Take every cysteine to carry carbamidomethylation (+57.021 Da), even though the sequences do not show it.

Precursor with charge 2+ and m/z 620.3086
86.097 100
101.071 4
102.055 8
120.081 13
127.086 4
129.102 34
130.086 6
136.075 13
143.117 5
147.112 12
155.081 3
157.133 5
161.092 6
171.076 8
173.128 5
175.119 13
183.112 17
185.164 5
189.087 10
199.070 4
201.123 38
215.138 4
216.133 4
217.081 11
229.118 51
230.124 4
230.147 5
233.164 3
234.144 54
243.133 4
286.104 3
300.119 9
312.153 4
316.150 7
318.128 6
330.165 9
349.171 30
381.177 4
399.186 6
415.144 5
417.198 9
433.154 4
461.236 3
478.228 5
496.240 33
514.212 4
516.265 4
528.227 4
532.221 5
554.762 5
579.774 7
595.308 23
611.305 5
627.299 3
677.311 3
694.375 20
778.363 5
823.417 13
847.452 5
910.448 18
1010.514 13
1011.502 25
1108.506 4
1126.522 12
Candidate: LDTSEVVFN(deam)SK
Est. probability: 99%
Modified residues: deamidation on N9; Elemental formula: C54H86N12O21; Calculated monoisotopic mass: 1238.6030 Da; Error: -0.3 ppm; Explained intensity: 80%; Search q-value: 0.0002; Protein: Galectin-7 (LGALS7, P47929); Protein positions: 55-65; Protein's organism: Homo sapiens; Precursor neutral mass: 1238.603 Da; Order not shown by the fragments: none
Matched peaks: 86.097 is immonium L/I; 102.055 is immonium E; 120.081 is immonium F; 129.102 is y1-H2O; 130.086 is y1-NH3; 147.112 is y1; 161.092 is int. TS-CO; 171.076 is int. TS-H2O; 189.087 is int. TS; 199.070 is int. DT-H2O; 201.123 is a2; 216.133 is y2-H2O; 217.081 is int. DT; 229.118 is b2; 234.144 is y2; 300.119 is int. TSE-H2O; 312.153 is b3-H2O; 316.150 is int. SEV; 318.128 is int. TSE; 330.165 is b3; 349.171 is y3; 399.186 is b4-H2O; 417.198 is b4; 433.154 is int. DTSE; 461.236 is int. VVFN(deam); 478.228 is y4-H2O; 496.240 is y4; 528.227 is b5-H2O; 554.762 is y10-H2O++; 595.308 is y5; 611.305 is p-H2O++; 627.299 is b6-H2O; 694.375 is y6; 823.417 is y7; 910.448 is y8; 1011.502 is y9; 1108.506 is y10-H2O; 1126.522 is y10

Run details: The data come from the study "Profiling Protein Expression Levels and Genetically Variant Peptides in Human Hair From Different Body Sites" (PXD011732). Origin (species): Homo sapiens. Protease: trypsin. Which instrument and fragmentation? Q Exactive and HCD.